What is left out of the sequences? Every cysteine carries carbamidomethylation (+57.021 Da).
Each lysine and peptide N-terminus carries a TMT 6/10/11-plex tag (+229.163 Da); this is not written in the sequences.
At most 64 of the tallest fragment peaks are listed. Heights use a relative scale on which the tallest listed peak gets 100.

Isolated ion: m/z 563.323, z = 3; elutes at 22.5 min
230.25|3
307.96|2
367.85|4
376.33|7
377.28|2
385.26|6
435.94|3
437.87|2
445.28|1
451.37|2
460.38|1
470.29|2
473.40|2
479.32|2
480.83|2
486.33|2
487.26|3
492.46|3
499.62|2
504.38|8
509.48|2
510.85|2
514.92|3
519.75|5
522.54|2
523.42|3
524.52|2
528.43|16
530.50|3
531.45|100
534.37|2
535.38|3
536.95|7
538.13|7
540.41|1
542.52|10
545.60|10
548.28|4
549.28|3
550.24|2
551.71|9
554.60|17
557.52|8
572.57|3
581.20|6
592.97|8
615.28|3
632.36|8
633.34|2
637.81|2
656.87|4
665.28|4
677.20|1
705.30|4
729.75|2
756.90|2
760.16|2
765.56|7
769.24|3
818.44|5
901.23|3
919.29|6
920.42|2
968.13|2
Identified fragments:
m/z 376.33: y1
m/z 504.38: y2
m/z 632.36: y3
m/z 435.94: y5^2
m/z 492.46: y6^2
m/z 542.52: b4
m/z 705.30: b5
m/z 818.44: b6
m/z 528.43: b8^2
m/z 592.97: b9^2
m/z 656.87: b10^2
m/z 377.28: y1 M+1
m/z 633.34: y3 M+1
Leading candidate: ASGPYLTHQQK
Reliability: 0.99
Calculated monoisotopic mass: 1686.9459 Da
Share of listed intensity explained: 22%
Bond coverage: 6 of 10
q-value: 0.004
Protein match: NADH dehydrogenase [ubiquinone] 1 beta subcomplex subunit 9 (NDUFB9, Q9Y6M9)
Neutral mass: 1686.947 Da
Termini: one end was not made by the enzyme

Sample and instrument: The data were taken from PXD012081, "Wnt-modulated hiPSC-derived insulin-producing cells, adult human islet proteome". In terms of species, the sample is from Homo sapiens. Experimental condition: run type: fraction series; material: hiPSC-derived pancreatic endocrine cells and adult pancreatic islets (mixed in TMT pool); extract: basic pH reversed-phase peptide fraction. Digestion was done with trypsin. Acquisition: CID on Orbitrap Fusion. Fragment tolerance: 0.5 m/z.